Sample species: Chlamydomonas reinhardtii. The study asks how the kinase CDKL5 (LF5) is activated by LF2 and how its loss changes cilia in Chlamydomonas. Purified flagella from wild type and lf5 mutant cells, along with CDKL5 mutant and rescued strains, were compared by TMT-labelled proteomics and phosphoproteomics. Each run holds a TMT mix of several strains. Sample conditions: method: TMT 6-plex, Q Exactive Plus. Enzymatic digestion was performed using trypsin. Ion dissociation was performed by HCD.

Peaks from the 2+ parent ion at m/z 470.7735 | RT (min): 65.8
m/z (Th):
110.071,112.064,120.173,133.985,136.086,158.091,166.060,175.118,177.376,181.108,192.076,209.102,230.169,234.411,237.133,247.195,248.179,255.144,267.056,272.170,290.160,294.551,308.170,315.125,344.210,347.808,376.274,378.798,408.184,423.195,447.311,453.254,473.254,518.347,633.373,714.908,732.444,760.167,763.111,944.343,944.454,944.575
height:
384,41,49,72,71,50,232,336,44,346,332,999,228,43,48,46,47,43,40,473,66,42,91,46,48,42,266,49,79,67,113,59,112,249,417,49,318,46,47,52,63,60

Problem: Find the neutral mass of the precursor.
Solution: Result 939.532 Da; calc: (m/z − 1.00728) × 2.

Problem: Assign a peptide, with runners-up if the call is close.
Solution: AHVDAAK(+229.16)
Posterior probability: 99%
Alternative assignments: -

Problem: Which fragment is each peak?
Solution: 209.102 = b2, 633.373 = y4, 110.071 = imm(H), 181.108 = a2, 732.444 = y5, 376.274 = y1, 518.347 = y3, 230.169 = whole tag, 447.311 = y2, 308.170 = b3, 423.195 = b4, 290.160 = b3-H2O, 237.133 = internal HV

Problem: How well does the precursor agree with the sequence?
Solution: Theory gives m/z 470.7743; the error is then -1.7 ppm.

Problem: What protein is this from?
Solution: Vacuolar proton pump subunit B (CHLRE_02g076350v5, A8IA45), residues 14 to 20.